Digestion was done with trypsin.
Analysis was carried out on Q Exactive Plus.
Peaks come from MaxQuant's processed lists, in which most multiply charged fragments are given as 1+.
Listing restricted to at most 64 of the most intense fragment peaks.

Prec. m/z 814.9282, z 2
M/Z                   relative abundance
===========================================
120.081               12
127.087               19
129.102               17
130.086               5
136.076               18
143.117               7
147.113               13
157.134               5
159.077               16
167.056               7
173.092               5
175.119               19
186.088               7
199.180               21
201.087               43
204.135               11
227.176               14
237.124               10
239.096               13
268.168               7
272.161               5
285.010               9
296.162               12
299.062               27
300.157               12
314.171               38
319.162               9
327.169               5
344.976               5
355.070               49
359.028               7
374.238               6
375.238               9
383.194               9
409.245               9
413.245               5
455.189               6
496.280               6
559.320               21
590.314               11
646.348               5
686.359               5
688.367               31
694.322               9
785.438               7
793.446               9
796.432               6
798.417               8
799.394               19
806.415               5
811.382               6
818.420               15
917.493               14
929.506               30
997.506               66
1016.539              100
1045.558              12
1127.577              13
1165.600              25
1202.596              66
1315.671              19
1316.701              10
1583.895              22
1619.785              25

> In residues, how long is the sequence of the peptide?
The peptide is 14 residues long.

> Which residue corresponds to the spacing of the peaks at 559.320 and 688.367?
Observed 129.047, residue mass 129.043, matched to glutamate (E).

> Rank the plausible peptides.
1. EALLE(+57.02)SLQEGQQVK (probable)

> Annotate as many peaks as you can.
1016.539 is y9 | 1202.596 is y10 | 201.087 is b2 | 314.171 is b3 | 688.367 is y6 | 929.506 is y8 | 199.180 is int(LL-CO) | 559.320 is y5 | 1315.671 is y11 | 799.394 is y7-NH3 | 129.102 is y1-H2O | 227.176 is int(LL) | 147.113 is y1 | 300.157 is int(LE(+57.02)) | 296.162 is b3-H2O | 409.245 is b4-H2O | 798.417 is y7-H2O | 186.088 is int(GQ) | 374.238 is y3 | 173.092 is a2 | 272.161 is int(LE(+57.02)-CO) | 130.086 is y1-NH3 | 806.415 is prec-NH3++

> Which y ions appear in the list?
y1, y3, y5, y6, y8, y9, y10 and y11.